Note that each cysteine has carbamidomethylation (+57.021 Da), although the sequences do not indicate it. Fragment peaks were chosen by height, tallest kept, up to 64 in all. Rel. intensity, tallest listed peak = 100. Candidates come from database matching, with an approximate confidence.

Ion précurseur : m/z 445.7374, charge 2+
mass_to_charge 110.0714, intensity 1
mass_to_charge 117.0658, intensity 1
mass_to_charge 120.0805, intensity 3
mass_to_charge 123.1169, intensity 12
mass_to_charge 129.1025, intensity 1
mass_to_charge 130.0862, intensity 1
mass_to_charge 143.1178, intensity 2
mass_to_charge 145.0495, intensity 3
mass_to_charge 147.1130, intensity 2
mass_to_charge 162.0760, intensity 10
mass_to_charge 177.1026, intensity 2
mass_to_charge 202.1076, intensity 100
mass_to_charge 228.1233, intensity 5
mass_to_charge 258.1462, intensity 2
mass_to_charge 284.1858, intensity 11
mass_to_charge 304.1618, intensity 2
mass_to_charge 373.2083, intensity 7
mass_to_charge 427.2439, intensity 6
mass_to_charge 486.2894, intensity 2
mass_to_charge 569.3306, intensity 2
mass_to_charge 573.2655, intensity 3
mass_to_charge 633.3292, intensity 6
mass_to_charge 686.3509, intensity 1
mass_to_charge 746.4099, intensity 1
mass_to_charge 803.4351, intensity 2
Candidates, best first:
1. SGIM[+15.9949]LPEK [0.90]
Modifications: oxidation on M4
Theoretical neutral mass: 889.4579 Da
Precursor mass error: +2.6 ppm
Cleavages seen: 6 of 7
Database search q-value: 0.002
Fragment matches:
mass_to_charge 110.0714, intensity 1, assignment ?
mass_to_charge 117.0658, intensity 1, assignment a2
mass_to_charge 120.0805, intensity 3, assignment ?
mass_to_charge 123.1169, intensity 12, assignment ?
mass_to_charge 129.1025, intensity 1, assignment y1-H2O
mass_to_charge 130.0862, intensity 1, assignment y1-NH3
mass_to_charge 143.1178, intensity 2, assignment ?
mass_to_charge 145.0495, intensity 3, assignment ?
mass_to_charge 147.1130, intensity 2, assignment y1
mass_to_charge 162.0760, intensity 10, assignment ?
mass_to_charge 177.1026, intensity 2, assignment ?
mass_to_charge 202.1076, intensity 100, assignment ?
mass_to_charge 228.1233, intensity 5, assignment ?
mass_to_charge 258.1462, intensity 2, assignment b3
mass_to_charge 284.1858, intensity 11, assignment ?
mass_to_charge 304.1618, intensity 2, assignment ?
mass_to_charge 373.2083, intensity 7, assignment y3
mass_to_charge 427.2439, intensity 6, assignment ?
mass_to_charge 486.2894, intensity 2, assignment y4
mass_to_charge 569.3306, intensity 2, assignment y5-CH4SO
mass_to_charge 573.2655, intensity 3, assignment ?
mass_to_charge 633.3292, intensity 6, assignment y5
mass_to_charge 686.3509, intensity 1, assignment ?
mass_to_charge 746.4099, intensity 1, assignment y6
mass_to_charge 803.4351, intensity 2, assignment y7

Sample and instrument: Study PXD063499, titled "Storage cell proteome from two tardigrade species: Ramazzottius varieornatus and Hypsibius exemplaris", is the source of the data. Organisms in this study: Ramazzottius varieornatus and Hypsibius exemplaris. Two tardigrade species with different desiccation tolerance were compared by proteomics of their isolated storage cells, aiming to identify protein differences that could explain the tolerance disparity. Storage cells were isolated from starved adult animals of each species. Sample conditions: material: storage cells; treatment: starved 48 h. Proteolysis: trypsin. Instrument used: Orbitrap Exploris 480. Fragmentation used: HCD.